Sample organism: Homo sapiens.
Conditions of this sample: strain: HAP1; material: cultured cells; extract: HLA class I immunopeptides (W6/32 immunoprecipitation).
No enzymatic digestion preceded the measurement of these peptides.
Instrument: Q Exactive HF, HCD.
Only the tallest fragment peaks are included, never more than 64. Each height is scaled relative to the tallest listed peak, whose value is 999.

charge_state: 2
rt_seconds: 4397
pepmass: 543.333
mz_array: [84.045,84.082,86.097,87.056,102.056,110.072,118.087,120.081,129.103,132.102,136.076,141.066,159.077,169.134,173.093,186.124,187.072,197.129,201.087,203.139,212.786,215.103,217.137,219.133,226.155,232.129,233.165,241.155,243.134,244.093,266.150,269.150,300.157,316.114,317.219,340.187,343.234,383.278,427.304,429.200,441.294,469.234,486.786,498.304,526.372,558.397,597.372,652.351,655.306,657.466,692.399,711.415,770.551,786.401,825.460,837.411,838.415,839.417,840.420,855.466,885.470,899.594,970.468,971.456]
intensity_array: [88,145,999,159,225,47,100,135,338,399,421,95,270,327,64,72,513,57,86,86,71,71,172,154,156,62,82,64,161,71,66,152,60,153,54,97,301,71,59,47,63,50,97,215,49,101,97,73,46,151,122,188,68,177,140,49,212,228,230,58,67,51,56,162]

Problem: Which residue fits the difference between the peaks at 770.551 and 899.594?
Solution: Taking the difference yields 129.043, in agreement with glutamate (E), residue mass 129.043.

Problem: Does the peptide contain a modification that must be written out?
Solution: No modifications to list.

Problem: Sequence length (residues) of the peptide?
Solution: A total of 10 residues.

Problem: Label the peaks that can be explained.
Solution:
- E-H2O immonium, 84.045
- K-NH3 immonium, 84.082
- L/I immonium, 86.097
- E immonium, 102.056
- y1, 132.102
- a2, 159.077
- b2, 187.072
- b3, 316.114
- y3, 317.219
- internal KIGK, 427.304
- b4, 429.200
- y8-H2O^2, 441.294
- y5, 558.397
- y6, 657.466
- y7, 770.551
- y8, 899.594

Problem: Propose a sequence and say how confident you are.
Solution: GEELVKIGKL
P(correct): 99%

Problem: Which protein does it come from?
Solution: Kinesin-like protein KIF11 (KIF11, P52732), residues 252 to 261.